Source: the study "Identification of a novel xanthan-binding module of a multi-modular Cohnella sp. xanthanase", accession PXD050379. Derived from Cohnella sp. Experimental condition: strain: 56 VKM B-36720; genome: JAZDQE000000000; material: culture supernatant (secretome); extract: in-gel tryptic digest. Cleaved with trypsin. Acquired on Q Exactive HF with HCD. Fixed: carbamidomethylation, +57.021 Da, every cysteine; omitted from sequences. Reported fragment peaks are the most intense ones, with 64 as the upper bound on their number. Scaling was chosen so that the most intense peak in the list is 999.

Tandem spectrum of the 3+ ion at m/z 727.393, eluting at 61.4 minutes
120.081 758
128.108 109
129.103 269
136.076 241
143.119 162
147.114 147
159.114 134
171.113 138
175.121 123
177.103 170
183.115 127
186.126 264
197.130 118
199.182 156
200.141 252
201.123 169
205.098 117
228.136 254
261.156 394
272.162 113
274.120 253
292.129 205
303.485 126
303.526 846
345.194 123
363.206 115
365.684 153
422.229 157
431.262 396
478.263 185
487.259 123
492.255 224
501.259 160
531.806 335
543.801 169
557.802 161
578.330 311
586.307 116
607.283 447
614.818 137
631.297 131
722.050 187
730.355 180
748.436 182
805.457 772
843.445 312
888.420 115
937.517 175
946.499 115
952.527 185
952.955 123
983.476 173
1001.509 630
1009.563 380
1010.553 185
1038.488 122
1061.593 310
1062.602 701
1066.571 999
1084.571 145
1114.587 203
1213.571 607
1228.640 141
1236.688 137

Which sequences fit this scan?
{"TM[+15.9949]RPEVLTGLGGFGGLFGLNK": 0.99}

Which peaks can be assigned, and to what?
120.081 is Imm-F, 129.103 is y1-18, 143.119 is int GL-28, 147.114 is y1, 171.113 is int GL, 177.103 is int GF-28, 200.141 is int LN-28, 205.098 is int GF, 228.136 is int LN, 261.156 is y2, 272.162 is int LTG, 365.684 is b6(2+), 422.229 is b7(2+), 431.262 is y4, 492.255 is b9-18(2+), 501.259 is b9(2+), 557.802 is b10(2+), 578.330 is y5, 586.307 is b11(2+), 614.818 is b12(2+), 631.297 is b5, 730.355 is b6, 748.436 is y7, 805.457 is y8, 843.445 is b7, 937.517 is b9-64, 952.527 is y9, 1001.509 is b9, 1009.563 is y10, 1066.571 is y11, 1114.587 is b10, 1228.640 is b12, 1236.688 is y13

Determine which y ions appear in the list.
y1, y2, y4, y5, y7, y8, y9, y10, y11 and y13.

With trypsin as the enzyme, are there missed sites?
No, none.

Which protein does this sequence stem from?
Phosphoribosylformylglycinamidine cyclo-ligase (purM, A0ABT6TQV0, Cohnella hashimotonis), residues 29 to 49.

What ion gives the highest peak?
mz=1066.571; ion=y11; description=the last 11 residues (GGFGGLFGLNK), charge 1+